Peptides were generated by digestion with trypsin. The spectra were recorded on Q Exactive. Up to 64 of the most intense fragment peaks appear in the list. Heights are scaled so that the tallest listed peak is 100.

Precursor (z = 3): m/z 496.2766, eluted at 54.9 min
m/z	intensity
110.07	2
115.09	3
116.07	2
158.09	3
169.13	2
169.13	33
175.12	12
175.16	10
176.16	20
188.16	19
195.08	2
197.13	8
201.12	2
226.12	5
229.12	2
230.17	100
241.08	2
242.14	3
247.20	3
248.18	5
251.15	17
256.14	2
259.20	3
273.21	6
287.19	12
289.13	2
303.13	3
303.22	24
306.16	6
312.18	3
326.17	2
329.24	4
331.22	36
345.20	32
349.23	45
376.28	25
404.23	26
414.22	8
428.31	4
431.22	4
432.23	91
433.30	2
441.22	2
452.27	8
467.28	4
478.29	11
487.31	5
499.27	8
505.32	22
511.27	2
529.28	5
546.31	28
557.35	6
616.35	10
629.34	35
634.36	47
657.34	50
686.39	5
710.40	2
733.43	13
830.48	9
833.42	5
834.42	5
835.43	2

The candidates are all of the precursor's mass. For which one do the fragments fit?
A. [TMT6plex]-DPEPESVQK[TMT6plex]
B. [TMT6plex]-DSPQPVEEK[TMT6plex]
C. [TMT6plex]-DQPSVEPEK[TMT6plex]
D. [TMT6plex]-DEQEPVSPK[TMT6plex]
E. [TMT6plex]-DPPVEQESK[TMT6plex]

B, sequence [TMT6plex]-DSPQPVEEK[TMT6plex]. Matched b and y fragment ions: 2 for A, 9 for B, 5 for C, 2 for D and 2 for E.

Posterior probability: 0.99
Interpreted peaks: 230.17 -> intact tag | 326.17 -> PVE internal | 345.20 -> b1 | 376.28 -> y1 | 404.23 -> a2 | 414.22 -> b2-H2O | 432.23 -> b2 | 487.31 -> y2-H2O | 505.32 -> y2 | 511.27 -> b3-H2O | 529.28 -> b3 | 616.35 -> y3-H2O | 629.34 -> a4 | 634.36 -> y3 | 657.34 -> b4 | 733.43 -> y4 | 830.48 -> y5